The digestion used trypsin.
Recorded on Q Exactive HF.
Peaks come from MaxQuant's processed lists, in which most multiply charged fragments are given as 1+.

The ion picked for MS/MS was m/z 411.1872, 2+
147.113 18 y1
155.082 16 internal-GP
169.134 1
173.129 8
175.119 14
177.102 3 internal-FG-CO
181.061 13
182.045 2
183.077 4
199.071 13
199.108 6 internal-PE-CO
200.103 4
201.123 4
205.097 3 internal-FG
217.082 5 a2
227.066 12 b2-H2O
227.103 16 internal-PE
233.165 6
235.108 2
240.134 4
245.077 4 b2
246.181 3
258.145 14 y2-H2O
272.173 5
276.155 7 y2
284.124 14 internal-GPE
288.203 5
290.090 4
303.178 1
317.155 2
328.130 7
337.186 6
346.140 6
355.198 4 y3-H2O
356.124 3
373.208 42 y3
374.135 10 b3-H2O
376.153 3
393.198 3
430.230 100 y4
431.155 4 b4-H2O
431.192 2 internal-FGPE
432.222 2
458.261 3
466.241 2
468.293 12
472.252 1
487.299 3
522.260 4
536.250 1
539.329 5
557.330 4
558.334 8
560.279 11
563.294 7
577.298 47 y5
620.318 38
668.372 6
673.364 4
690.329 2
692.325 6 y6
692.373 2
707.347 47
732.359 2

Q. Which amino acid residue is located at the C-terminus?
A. Residue: lysine (K).

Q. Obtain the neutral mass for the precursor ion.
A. 820.360 Da, the result of (m/z minus 1.00728) times 2.

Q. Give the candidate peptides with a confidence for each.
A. EDFGPEK
Confidence: 99%